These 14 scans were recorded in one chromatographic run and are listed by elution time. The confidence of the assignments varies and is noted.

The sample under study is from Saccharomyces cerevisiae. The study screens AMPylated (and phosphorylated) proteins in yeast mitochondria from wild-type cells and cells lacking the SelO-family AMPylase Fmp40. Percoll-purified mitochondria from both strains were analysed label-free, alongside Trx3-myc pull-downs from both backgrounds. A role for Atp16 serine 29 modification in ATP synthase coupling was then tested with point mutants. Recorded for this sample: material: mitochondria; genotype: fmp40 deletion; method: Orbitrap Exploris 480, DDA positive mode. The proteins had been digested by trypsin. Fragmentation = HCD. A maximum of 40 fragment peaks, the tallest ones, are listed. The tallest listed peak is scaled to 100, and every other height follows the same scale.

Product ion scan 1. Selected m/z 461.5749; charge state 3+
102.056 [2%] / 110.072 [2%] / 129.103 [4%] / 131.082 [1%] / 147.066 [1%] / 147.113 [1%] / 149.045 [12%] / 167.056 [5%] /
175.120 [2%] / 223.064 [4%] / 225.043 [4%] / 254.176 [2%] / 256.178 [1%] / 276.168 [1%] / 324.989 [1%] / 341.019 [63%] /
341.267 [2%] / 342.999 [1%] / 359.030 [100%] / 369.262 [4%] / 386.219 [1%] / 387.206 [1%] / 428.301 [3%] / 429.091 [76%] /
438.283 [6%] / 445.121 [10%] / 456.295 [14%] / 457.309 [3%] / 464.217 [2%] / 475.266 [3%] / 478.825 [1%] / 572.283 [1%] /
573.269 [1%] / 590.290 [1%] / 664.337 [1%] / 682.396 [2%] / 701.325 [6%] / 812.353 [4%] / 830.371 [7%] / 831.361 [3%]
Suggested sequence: RVISPEE[Dehydrated]DAQTR
Estimated probability: 0.80
Peaks accounted for: 102.056 immonium E | 175.120 y1 | 256.178 b2 | 276.168 y2 | 341.267 a3 | 369.262 b3 | 386.219 y3-H2O | 387.206 y3-NH3 | 428.301 a4 | 438.283 b4-H2O | 456.295 b4 | 464.217 y8 2+ | 475.266 y4 | 572.283 y5-H2O | 573.269 y5-NH3 | 590.290 y5 | 682.396 b6 | 701.325 y6 | 812.353 y7-H2O | 830.371 y7

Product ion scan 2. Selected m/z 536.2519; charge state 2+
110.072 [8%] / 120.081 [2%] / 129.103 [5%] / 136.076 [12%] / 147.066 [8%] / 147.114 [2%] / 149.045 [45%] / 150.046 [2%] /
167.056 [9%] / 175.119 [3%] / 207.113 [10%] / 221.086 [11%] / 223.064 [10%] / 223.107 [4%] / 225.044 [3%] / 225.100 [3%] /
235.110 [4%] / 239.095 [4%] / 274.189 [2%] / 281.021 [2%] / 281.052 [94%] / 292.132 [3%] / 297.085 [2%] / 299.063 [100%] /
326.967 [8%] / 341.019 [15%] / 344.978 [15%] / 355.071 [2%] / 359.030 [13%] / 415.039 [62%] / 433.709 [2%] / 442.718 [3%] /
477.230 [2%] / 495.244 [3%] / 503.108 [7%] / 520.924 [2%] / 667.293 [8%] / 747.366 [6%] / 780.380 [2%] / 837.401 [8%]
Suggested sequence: AYGLGN[Deamidated]SSSSK
Estimated probability: 0.75
Peaks accounted for: 129.103 y1-H2O | 136.076 immonium Y | 147.114 y1 | 207.113 a2 | 235.110 b2 | 292.132 b3 | 477.230 y5-H2O | 495.244 y5 | 667.293 y7 | 780.380 y8 | 837.401 y9

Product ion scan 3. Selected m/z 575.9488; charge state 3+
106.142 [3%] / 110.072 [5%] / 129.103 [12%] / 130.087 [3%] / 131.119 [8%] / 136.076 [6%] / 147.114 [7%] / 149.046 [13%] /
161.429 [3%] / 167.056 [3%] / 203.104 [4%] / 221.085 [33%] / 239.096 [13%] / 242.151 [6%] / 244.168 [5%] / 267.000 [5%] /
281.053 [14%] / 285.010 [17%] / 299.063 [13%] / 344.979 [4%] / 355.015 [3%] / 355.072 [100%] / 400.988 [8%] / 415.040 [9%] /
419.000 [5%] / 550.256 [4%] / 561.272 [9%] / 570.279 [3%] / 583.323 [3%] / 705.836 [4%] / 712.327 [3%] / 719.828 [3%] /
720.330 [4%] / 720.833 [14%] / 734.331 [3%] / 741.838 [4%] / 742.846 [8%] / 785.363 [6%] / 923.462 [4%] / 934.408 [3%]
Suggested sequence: LQAQHLTPSEPNAGPK, carrying a calcium ion in place of two protons (+37.947 Da) at an undetermined site
Estimated probability: 0.40
Peaks accounted for: 110.072 immonium H | 129.103 y1-H2O | 130.087 y1-NH3 | 147.114 y1 | 242.151 b2 | 244.168 y2 | 561.272 b5-NH3 | 570.279 precursor-NH3 3+ | 583.323 y6 | 734.331 y14-NH3 2+ | 741.838 b14 2+ | 742.846 y14 2+ | 934.408 y9

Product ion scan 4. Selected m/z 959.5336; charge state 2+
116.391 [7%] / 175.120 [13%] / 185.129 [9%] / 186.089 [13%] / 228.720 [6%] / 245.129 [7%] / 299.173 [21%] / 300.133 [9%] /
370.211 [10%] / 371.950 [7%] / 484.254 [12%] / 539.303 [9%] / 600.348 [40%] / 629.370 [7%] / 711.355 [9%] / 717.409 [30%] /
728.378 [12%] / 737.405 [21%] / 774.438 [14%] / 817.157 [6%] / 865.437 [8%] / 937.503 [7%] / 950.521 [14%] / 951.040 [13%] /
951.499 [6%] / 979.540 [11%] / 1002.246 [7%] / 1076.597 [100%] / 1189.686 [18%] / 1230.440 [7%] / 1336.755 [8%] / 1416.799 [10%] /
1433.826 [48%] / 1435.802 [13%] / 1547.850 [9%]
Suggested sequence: AINANPFLPNKHPVTQR selected as M+1
Estimated probability: 0.99
Calculated monoisotopic mass: 1916.0381 Da
Matched intensity: 70%
Bond coverage: 11 of 16
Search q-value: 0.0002
From protein: Large ribosomal subunit protein mL59 (MRPL25, P23369)
Residues: 36-52
Species: Saccharomyces cerevisiae
Peaks accounted for: 175.120 y1 | 185.129 b2 | 186.089 NA internal | 245.129 PF internal | 299.173 b3 | 300.133 NAN internal | 370.211 b4 | 484.254 b5 | 600.348 y5 | 711.355 b7-NH3 | 717.409 y12 2+ | 728.378 b7 | 737.405 y6 | 774.438 y13 2+ | 950.521 precursor-NH3 2+ | 979.540 y8 | 1076.597 y9 | 1189.686 y10 | 1336.755 y11 | 1547.850 y13

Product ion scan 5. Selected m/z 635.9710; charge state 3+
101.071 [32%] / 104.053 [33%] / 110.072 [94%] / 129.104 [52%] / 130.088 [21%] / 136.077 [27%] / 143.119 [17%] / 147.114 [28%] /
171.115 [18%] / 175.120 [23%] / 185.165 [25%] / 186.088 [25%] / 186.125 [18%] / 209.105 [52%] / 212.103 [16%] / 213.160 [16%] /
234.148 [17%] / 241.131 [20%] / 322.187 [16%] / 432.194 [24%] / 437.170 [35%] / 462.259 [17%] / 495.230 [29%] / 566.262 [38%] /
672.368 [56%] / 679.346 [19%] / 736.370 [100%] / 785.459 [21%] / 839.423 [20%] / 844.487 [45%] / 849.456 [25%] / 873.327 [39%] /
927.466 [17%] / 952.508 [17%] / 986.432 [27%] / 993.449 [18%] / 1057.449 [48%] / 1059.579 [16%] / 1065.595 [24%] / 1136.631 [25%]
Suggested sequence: DMHPM[Dioxidation]TQLAIGLASM[Oxidation]NK
Estimated probability: 0.25
Could also be: DM[Dioxidation]HPMTQLAIGLASM[Oxidation]NK (confidence 0.10)
Localization is not certain.
Peaks accounted for for the leading candidate: 101.071 immonium Q | 104.053 immonium M | 110.072 immonium H | 129.104 y1-H2O | 130.088 y1-NH3 | 143.119 IG-CO internal | 147.114 y1 | 171.115 IG internal | 437.170 b7 2+ | 495.230 y4 | 566.262 y5 | 672.368 y7-CH4SO | 679.346 y6 | 736.370 y7 | 785.459 y8-CH4SO | 849.456 y8 | 873.327 b7 | 1057.449 b9

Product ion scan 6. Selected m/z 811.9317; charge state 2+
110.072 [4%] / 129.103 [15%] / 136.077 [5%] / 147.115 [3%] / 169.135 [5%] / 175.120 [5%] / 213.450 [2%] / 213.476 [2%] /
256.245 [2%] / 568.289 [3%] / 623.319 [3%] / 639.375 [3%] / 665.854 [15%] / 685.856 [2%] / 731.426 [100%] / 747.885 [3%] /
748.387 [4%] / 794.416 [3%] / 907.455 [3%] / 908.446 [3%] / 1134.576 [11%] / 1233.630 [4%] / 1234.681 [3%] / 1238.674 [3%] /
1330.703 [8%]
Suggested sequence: KYPVGGIFHGYEVR selected as M+1
Estimated probability: 0.90
Calculated monoisotopic mass: 1620.8413 Da
Matched intensity: 28%
Bond coverage: 6 of 13
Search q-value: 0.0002
From protein: Presequence protease, mitochondrial (CYM1, P32898)
Residues: 19-32
Species: Saccharomyces cerevisiae
Peaks accounted for: 110.072 immonium H | 136.077 immonium Y | 175.120 y1 | 623.319 y5 | 665.854 y12 2+ | 907.455 y7 | 1134.576 y10 | 1233.630 y11 | 1330.703 y12

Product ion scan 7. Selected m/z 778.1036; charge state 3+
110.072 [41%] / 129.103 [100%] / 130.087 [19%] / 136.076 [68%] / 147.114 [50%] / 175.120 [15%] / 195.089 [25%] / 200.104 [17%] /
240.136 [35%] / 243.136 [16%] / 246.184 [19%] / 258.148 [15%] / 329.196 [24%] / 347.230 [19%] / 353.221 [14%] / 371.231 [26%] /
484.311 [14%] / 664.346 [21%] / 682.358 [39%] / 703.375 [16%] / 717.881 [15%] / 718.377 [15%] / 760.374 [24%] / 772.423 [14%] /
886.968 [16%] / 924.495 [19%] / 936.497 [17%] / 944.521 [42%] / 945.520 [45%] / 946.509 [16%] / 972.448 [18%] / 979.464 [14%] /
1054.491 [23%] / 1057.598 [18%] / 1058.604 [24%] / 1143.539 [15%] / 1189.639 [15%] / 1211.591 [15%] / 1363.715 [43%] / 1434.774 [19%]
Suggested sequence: KEIITVNVAPGHHFNDVITVK selected as M+1
Estimated probability: 0.98
Calculated monoisotopic mass: 2330.2747 Da
Matched intensity: 60%
Bond coverage: 11 of 20
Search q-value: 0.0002
From protein: DnaJ protein homolog XDJ1 (XDJ1, P39102)
Residues: 240-260
Species: Saccharomyces cerevisiae
Peaks accounted for: 110.072 immonium H | 129.103 y1-H2O | 130.087 y1-NH3 | 147.114 y1 | 195.089 GH internal | 240.136 b2-H2O | 243.136 EI internal | 246.184 y2 | 258.148 b2 | 329.196 y6-NH3 2+ | 347.230 y3 | 353.221 b3-H2O | 371.231 b3 | 484.311 b4 | 682.358 y12 2+ | 717.881 y13 2+ | 718.377 y13 2+ 13C | 772.423 b14 2+ | 886.968 b16 2+ | 924.495 y17 2+ | 936.497 b17 2+ | 1363.715 y12 | 1434.774 y13

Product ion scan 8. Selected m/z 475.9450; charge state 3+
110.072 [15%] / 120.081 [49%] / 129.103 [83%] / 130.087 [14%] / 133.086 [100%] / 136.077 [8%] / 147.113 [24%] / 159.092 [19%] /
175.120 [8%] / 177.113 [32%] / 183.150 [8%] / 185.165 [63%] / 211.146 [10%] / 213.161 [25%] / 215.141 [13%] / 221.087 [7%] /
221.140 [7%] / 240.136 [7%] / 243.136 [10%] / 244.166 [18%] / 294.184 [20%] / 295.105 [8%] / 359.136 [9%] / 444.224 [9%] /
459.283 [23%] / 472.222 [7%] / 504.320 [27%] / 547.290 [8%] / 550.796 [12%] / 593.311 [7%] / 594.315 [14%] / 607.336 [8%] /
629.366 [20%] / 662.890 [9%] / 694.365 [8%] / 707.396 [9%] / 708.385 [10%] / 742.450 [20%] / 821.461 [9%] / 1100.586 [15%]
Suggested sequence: IVLN[Deamidated]GWIEQKPK
Estimated probability: 0.95
Calculated monoisotopic mass: 1424.8028 Da
Precursor mass error: +7.3 ppm
Matched intensity: 44%
Bond coverage: 6 of 11
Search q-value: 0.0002
From protein: Aspartate--tRNA ligase, mitochondrial (MSD1, P15179)
Residues: 50-61
Species: Saccharomyces cerevisiae
Peaks accounted for: 129.103 y1-H2O | 130.087 y1-NH3 | 147.113 y1 | 159.092 immonium W | 185.165 a2 | 213.161 b2 | 244.166 y2 | 359.136 N[Deamidated]GW internal | 472.222 LN[Deamidated]GW internal | 550.796 y9 2+ | 607.336 y10 2+ | 629.366 y5 | 742.450 y6 | 1100.586 y9

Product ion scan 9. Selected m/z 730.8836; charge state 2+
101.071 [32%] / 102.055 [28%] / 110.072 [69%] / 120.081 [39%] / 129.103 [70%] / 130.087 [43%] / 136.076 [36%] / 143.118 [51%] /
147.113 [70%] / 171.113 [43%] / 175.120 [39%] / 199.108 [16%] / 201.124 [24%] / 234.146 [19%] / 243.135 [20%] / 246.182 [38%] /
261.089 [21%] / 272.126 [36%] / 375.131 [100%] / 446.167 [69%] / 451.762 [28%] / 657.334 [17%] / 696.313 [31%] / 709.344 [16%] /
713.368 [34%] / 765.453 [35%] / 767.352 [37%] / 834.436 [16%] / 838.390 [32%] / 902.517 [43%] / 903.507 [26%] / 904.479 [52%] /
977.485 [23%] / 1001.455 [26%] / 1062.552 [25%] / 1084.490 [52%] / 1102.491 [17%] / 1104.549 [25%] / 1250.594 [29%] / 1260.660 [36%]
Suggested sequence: YN[Ammonia-loss]NAIHAAYTIVK
Estimated probability: 0.55
Could also be: YNN[Ammonia-loss]AIHAAYTIVK (confidence 0.15)
Localization is not certain.
Peaks accounted for for the leading candidate: 110.072 immonium H | 129.103 y1-H2O | 130.087 y1-NH3 | 136.076 immonium Y | 147.113 y1 | 246.182 y2 | 261.089 b2 | 375.131 b3 | 446.167 b4 | 451.762 y8 2+ | 696.313 b6 | 765.453 y7 | 767.352 b7 | 838.390 b8 | 902.517 y8 | 1001.455 b9 | 1084.490 b10-H2O | 1102.491 b10

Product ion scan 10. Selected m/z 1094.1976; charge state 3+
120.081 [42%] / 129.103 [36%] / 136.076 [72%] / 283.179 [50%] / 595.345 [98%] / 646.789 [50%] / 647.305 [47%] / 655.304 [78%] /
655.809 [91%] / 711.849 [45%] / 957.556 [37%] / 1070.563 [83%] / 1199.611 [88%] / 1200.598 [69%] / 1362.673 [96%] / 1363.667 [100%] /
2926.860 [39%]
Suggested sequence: LPGKPEDNQDTNIFYSVYEN[Deamidated]NFVTIAYK
Estimated probability: 0.30
Could also be: LPGKPEDNQDTNIFYSVYENN[Deamidated]FVTIAYK (confidence 0.25)
Localization is not certain.
Peaks accounted for for the leading candidate: 120.081 immonium F | 129.103 y1-H2O | 136.076 immonium Y | 283.179 PGK internal | 595.345 y5 | 646.789 b12-NH3 2+ | 655.304 b12 2+ | 655.809 b12 2+ 13C | 711.849 b13 2+ | 1070.563 y9 | 1199.611 y10 | 1362.673 y11 | 1363.667 y11 13C

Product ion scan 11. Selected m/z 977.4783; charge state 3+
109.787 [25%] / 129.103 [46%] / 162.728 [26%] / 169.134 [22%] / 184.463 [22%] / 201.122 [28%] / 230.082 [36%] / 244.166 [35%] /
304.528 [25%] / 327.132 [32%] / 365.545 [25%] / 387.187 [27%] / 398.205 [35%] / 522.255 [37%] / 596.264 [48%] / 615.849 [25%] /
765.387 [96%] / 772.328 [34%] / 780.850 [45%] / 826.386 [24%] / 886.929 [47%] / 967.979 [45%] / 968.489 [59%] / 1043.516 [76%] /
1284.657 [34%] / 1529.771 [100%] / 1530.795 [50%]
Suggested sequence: none found

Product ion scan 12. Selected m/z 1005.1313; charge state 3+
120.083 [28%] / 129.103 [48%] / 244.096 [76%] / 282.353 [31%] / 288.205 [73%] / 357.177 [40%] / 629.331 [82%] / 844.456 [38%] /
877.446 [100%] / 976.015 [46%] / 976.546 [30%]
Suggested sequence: NELEADDM[Oxidation]EPVPLNDWHFNVDLDIR selected as M+1
Estimated probability: 0.60
Peaks accounted for: 120.083 immonium F | 244.096 b2 | 288.205 y2 | 357.177 b3 | 844.456 y7 | 877.446 y14 2+

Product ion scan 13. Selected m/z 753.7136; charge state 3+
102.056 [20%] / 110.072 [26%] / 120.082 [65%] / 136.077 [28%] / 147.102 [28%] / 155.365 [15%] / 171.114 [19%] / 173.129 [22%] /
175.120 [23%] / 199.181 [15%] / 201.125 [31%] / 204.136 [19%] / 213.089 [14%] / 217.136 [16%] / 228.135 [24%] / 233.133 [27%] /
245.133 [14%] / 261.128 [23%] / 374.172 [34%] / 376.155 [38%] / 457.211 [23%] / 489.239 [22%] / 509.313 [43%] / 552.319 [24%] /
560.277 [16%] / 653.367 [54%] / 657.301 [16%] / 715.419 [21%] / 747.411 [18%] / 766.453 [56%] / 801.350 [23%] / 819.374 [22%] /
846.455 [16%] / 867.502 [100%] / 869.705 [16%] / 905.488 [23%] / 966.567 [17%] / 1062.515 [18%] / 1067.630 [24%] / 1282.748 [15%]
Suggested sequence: M[Oxidation]IDIAN[Deamidated]GSPFETVTLTTLYR
Estimated probability: 0.90
Calculated monoisotopic mass: 2258.1141 Da
Precursor mass error: +2.2 ppm
Matched intensity: 62%
Bond coverage: 11 of 19
From protein: Mitochondrial chaperone BCS1 (BCS1, P32839)
Residues: 160-179
Species: Saccharomyces cerevisiae
Peaks accounted for: 102.056 immonium E | 120.082 immonium F | 136.077 immonium Y | 173.129 TV-CO internal | 175.120 y1 | 201.125 TV internal | 233.133 a2 | 261.128 b2 | 374.172 PFE internal | 376.155 b3 | 489.239 b4 | 552.319 y4 | 560.277 b5 | 653.367 y5 | 657.301 b6-H2O | 766.453 y6 | 801.350 b8-H2O | 867.502 y7 | 966.567 y8 | 1067.630 y9

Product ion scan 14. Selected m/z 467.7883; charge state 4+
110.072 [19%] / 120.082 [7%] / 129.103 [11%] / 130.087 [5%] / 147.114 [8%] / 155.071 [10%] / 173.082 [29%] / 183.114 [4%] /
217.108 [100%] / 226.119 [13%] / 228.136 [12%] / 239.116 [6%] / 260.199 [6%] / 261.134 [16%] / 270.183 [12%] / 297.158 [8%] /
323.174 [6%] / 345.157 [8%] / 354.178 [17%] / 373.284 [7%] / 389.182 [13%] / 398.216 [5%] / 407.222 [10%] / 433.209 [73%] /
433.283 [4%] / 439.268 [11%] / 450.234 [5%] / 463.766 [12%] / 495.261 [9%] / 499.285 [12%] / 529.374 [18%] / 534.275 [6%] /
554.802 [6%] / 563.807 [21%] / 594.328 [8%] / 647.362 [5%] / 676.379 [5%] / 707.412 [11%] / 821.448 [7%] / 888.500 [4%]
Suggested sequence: HTVPIQHLAEVIGVLLK selected as M+1
Estimated probability: 0.99
Calculated monoisotopic mass: 1866.1091 Da
Matched intensity: 30%
Bond coverage: 10 of 16
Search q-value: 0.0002
From protein: Probable proline--tRNA ligase, mitochondrial (AIM10, P39965)
Residues: 558-574
Species: Saccharomyces cerevisiae
Peaks accounted for: 110.072 immonium H | 129.103 y1-H2O | 130.087 y1-NH3 | 147.114 y1 | 239.116 b2 | 260.199 y2 | 270.183 VIG internal | 373.284 y3 | 398.216 b7-H2O 2+ | 407.222 b7 2+ | 463.766 b8 2+ | 499.285 b9 2+ | 529.374 y5 | 554.802 b10-H2O 2+ | 563.807 b10 2+ | 676.379 b6